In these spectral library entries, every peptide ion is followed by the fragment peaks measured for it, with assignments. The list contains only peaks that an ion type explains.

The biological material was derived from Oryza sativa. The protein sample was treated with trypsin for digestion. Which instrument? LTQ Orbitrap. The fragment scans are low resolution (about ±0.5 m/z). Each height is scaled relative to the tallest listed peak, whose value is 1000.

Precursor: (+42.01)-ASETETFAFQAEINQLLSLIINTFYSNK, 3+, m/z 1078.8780
#1 (511.32 313) [y4]
#2 (643.02 190) [b6-H2O]
#3 (658.20 192) [y5]
#4 (661.18 334) [b6]
#5 (808.07 243) [b7]
#6 (873.36 479) [y7]
#7 (879.15 714) [b8]
#8 (968.34 294) [b17²⁺ or y8-H2O]
#9 (986.32 539) [y8]
#10 (1026.04 473) [b9]
#11 (1031.87 176) [y18-H2O²⁺]
#12 (1041.02 499) [y18²⁺]
#13 (1099.41 185) [y9]
#14 (1104.97 166) [y19²⁺]
#15 (1115.82 245) [b20-H2O²⁺]
#16 (1124.76 520) [b20²⁺]
#17 (1172.44 161) [b21-H2O²⁺]
#18 (1178.51 775) [y20²⁺]
#19 (1181.21 433) [b21²⁺]
#20 (1213.84 575) [y21²⁺]
#21 (1225.23 433) [b11]
#22 (1278.60 185) [y22-H2O²⁺]
#23 (1287.63 609) [y22²⁺]
#24 (1288.96 337) [b23²⁺]
#25 (1299.54 160) [y11]
#26 (1338.14 437) [y23²⁺]
#27 (1353.46 928) [b24-H2O²⁺]
#28 (1435.06 179) [b25-H2O²⁺]
#29 (1443.97 1000) [b25²⁺]
Confidence: near certain, 99%

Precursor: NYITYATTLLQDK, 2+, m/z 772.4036
#1 (390.21 187) [y3]
#2 (391.30 276) [b3]
#3 (492.32 325) [b4]
#4 (503.08 418) [y4]
#5 (616.49 317) [y5]
#6 (627.43 266) [a5]
#7 (709.34 283) [b6-NH3]
#8 (717.56 314) [y6]
#9 (726.42 302) [b6]
#10 (818.20 203) [y7]
#11 (889.50 341) [y8]
#12 (1041.46 322) [b9]
#13 (1052.50 583) [y9]
#14 (1153.44 1000) [y10]
#15 (1266.54 494) [y11]
#16 (1267.66 178) [y11 13C]
Confidence: near certain, 99%

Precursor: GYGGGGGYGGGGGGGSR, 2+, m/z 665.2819
#1 (364.09 89) [a5]
#2 (421.26 90) [a6]
#3 (431.17 171) [b6-H2O]
#4 (433.28 83) [y5]
#5 (449.28 95) [b6]
#6 (488.20 210) [b7-H2O]
#7 (490.31 143) [y6]
#8 (526.71 138) [y14²⁺]
#9 (547.32 223) [y7]
#10 (555.24 839) [y15²⁺]
#11 (604.30 398) [y8]
#12 (637.01 93) [y16²⁺]
#13 (643.36 182) [y9-H2O]
#14 (651.16 715) [b8-H2O]
#15 (656.27 1000) [precursor-H2O²⁺]
#16 (708.22 211) [b9-H2O]
#17 (824.29 286) [y10]
#18 (881.37 292) [y11]
#19 (938.41 235) [y12]
#20 (995.29 205) [y13]
#21 (1052.39 85) [y14]
#22 (1109.44 188) [y15]
Confidence: near certain, 99%

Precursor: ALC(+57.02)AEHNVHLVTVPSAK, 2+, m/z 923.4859
#1 (402.29 887) [y4]
#2 (403.32 169) [y4 13C]
#3 (501.39 147) [y5]
#4 (602.37 367) [y6]
#5 (682.15 169) [b6]
#6 (701.37 259) [y7]
#7 (796.40 188) [y8-H2O or b7]
#8 (814.35 253) [y8]
#9 (831.64 203) [y15²⁺]
#10 (850.60 168) [b16²⁺]
#11 (895.36 447) [b8]
#12 (896.42 242) [b8 13C]
#13 (951.40 246) [y9]
#14 (1032.42 201) [b9]
#15 (1050.55 144) [y10]
#16 (1145.45 548) [b10]
#17 (1146.48 257) [b10 13C]
#18 (1164.58 314) [y11]
#19 (1165.48 155) [y11 13C]
#20 (1244.54 823) [b11]
#21 (1245.60 477) [b11 13C]
#22 (1301.67 361) [y12]
#23 (1302.65 166) [y12 13C]
#24 (1327.59 261) [b12-H2O]
#25 (1426.61 999) [b13-H2O]
#26 (1427.63 758) [b13-H2O 13C]
#27 (1444.57 1000) [b13]
#28 (1445.67 765) [b13 13C]
Confidence: near certain, 99%